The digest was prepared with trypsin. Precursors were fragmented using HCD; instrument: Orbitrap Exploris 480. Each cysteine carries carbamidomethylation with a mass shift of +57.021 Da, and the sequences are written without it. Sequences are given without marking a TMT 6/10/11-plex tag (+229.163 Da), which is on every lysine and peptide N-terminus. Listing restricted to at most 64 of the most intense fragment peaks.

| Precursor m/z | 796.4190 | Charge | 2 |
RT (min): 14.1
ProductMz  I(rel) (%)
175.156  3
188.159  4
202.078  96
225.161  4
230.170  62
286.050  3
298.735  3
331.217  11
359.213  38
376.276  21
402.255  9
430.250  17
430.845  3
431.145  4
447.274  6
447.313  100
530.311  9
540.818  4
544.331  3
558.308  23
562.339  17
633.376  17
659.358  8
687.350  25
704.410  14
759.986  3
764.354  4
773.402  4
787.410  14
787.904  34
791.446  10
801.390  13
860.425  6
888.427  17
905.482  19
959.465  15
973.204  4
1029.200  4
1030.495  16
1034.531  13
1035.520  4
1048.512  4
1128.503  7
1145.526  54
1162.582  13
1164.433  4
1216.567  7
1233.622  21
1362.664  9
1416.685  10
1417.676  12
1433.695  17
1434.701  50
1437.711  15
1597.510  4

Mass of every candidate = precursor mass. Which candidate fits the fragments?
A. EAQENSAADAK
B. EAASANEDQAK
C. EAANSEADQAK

A
Matching b and y ions: 20 for A, 10 for B and 8 for C.

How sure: 99%
Assignments: 376.28 is y1, 447.31 is y2, 562.34 is y3, 633.38 is y4, 704.41 is y5, 791.45 is y6, 905.48 is y7, 1034.53 is y8, 1162.58 is y9, 1233.62 is y10, 359.21 is b1, 430.25 is b2, 558.31 is b3, 687.35 is b4, 801.39 is b5, 888.43 is b6, 959.47 is b7, 1030.50 is b8, 1145.53 is b9, 1216.57 is b10, 544.33 is y3-H2O, 1128.50 is b9-NH3, 331.22 is a1, 402.26 is a2, 530.31 is a3, 659.36 is a4, 773.40 is a5, 860.43 is a6, 787.41 is p-H2O(2+), 787.90 is p-NH3(2+), 230.17 is intact tag